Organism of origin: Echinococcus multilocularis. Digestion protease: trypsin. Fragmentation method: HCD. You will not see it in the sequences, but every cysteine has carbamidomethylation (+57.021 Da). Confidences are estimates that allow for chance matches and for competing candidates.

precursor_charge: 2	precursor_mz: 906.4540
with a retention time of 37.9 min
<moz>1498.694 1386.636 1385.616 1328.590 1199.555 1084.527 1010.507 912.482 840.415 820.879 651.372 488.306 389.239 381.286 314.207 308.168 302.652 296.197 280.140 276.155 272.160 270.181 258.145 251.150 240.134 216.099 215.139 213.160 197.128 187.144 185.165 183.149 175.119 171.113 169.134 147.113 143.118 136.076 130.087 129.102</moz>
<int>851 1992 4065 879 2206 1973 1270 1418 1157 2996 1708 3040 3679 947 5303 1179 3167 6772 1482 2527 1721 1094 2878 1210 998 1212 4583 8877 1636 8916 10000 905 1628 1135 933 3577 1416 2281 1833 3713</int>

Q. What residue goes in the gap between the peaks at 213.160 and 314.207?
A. With a residue mass of 101.048, threonine (T) matches the gap of 101.047.

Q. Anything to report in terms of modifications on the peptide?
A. Nope.

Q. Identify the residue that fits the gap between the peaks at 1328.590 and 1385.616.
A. Here the gap is 57.026, a match for glycine (G) with its residue mass of 57.021.

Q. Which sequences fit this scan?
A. VITLGEDGDNFYVIEK
Posterior probability: 0.99
Other candidates: -

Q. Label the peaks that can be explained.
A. y1-H2O (129.102) | y1-NH3 (130.087) | imm. Y (136.076) | internal-LG-CO (143.118) | y1 (147.113) | internal-LG (171.113) | a2 (185.165) | internal-IT-CO (187.144) | internal-IT-H2O (197.128) | b2 (213.160) | internal-IT (215.139) | y2-H2O (258.145) | internal-TLG (272.160) | y2 (276.155) | b3-H2O (296.197) | b3 (314.207) | y3 (389.239) | y4 (488.306) | y5 (651.372) | y7 (912.482) | y9 (1084.527) | y10 (1199.555) | y11 (1328.590) | y12 (1385.616) | y13 (1498.694)

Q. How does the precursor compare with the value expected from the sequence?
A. m/z (calc) = 906.4567; error = -3.0 ppm.

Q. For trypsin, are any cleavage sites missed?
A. Count: 0.

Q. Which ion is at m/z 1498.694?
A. Ion: y13. m/z: 1498.694. Corresponds to the last 13 residues (LGEDGDNFYVIEK), charge 1+.